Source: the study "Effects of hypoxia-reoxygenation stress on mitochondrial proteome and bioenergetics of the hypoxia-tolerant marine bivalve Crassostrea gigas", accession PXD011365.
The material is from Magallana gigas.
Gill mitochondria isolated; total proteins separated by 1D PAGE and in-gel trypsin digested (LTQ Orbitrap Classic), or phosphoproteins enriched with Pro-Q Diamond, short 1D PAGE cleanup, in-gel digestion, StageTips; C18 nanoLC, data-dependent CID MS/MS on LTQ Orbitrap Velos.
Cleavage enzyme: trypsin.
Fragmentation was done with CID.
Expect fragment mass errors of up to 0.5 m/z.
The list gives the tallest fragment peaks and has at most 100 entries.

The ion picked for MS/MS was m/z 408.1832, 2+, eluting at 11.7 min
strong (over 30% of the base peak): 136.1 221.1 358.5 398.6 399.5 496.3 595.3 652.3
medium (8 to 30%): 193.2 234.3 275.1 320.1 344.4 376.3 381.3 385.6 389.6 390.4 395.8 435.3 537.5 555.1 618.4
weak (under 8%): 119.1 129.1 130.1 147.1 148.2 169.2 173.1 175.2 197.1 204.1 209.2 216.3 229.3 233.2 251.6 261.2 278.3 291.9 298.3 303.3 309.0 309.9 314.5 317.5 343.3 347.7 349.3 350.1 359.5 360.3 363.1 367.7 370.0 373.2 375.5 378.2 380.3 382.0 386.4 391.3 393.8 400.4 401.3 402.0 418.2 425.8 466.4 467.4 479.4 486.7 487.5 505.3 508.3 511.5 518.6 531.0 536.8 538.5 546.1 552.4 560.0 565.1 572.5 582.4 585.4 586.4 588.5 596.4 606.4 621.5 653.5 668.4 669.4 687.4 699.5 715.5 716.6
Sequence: YGVDM[Oxidation]SK
Match confidence: 99%
Modified residues: oxidation on M5 | Calculated mass: 814.3531 Da | Bond coverage: 6 of 6 | Measured neutral mass: 814.352 Da | Order not shown by the fragments: none
Matched peaks: 595.3 -> y5; 652.3 -> y6; 496.3 -> y4; 221.1 -> b2; 381.3 -> y3; 193.2 -> a2; 320.1 -> b3; 435.3 -> b4; 234.3 -> y2; 582.4 -> b5; 653.5 -> y6 13C; 147.1 -> y1; 669.4 -> b6; 596.4 -> y5 13C